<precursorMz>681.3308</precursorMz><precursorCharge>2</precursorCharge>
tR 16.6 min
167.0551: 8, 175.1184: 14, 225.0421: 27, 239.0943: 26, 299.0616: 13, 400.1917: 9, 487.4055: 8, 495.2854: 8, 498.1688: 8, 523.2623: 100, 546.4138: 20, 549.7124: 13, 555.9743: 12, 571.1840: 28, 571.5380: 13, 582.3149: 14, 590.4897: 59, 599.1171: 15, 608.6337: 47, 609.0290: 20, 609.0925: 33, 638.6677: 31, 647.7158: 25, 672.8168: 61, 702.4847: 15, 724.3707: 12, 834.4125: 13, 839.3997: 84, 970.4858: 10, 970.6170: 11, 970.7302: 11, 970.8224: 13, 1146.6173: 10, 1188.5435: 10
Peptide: RNEQPVDSFNR
P(correct): 0.99
Mods: none
Elemental formula: C56H88N20O20
Intensity explained: 37%
Bond coverage: 5 of 10
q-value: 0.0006
Neutral mass: 1360.647 Da
Residues the ladder does not order: R1-E3, P5-V6, S8-N10
What each peak is:
175.1184  y1
523.2623  y4
834.4125  y7
400.1917  b3
724.3707  b6
839.3997  b7
672.8168  prec-17^2+

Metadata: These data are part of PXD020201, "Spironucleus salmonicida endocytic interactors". Sampled organism(s): Spironucleus salmonicida. Conditions of this sample: extract: native anti-HA co-immunoprecipitation eluate. Cleavage enzyme: trypsin. Spectrometer: Orbitrap Fusion Lumos.